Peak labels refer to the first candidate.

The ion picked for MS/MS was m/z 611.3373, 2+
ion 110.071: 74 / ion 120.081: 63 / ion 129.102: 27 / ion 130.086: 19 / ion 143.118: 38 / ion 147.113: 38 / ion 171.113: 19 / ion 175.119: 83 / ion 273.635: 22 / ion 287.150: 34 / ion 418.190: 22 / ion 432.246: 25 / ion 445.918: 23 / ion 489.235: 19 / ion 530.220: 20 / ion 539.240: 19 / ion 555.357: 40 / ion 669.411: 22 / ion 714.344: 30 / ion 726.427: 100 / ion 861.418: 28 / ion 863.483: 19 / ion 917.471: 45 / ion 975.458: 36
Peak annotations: 175.119 (y1), 555.357 (y5), 669.411 (y6), 726.427 (y7), 863.483 (y8), 432.246 (y8^2+), 171.113 (b2), 143.118 (a2), 110.071 (immonium H)
Possible sequences:
#1 GLTSHGNPGLIR 99%
Molecular formula: C52H88N18O16; Calculated monoisotopic mass: 1220.6626 Da; Explained intensity: 48%; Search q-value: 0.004; Order taken from the database: G1-L2, T3-S4, P8-I11

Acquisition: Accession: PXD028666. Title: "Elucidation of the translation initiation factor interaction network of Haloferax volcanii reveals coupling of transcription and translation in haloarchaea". Derived from Haloferax volcanii. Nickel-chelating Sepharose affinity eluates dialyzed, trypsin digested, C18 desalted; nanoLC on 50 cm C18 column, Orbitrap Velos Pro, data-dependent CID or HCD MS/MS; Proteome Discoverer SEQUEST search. Conditions of this sample: material: cytoplasmic extract, nickel affinity eluate; extract: His6-tag co-affinity isolation, tryptic digest. Digest: trypsin. Peptides were fragmented with HCD and the spectra were recorded on LTQ Orbitrap Velos.